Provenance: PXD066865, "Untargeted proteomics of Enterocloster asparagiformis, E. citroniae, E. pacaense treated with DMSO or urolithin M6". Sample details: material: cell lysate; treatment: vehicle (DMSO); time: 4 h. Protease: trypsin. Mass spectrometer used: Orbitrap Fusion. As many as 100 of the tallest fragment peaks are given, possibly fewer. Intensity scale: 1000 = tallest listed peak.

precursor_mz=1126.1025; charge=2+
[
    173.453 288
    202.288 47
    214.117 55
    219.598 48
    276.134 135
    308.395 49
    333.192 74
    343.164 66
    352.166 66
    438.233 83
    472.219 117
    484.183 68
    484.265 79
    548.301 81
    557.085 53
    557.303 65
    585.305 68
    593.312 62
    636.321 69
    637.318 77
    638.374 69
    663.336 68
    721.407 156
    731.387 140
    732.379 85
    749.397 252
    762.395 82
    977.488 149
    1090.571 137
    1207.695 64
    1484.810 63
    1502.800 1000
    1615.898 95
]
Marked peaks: 548.301 y(6), 663.336 y(7) +D, 762.395 y(8) +V, 977.488 y(10) +SQ, 1090.571 y(11) +L, 1502.800 y(15), 1615.898 y(16) +I, 214.117 b(3) +GVG, 636.321 b(6) +FFQ, 749.397 b(7) +I, 1484.810 y(15)-H2O, 731.387 b(7)-H2O, 732.379 b(7)-NH3, 276.134 internal-FQ, 352.166 internal-GFF
Proposed sequence: GVGFFQIPTTLLSQVDSSIGGK
Conf.: probable, 90%
Molecular formula: C102H163N25O32 | Theoretical neutral mass: 2250.1896 Da | Bonds covered: 8 of 21 | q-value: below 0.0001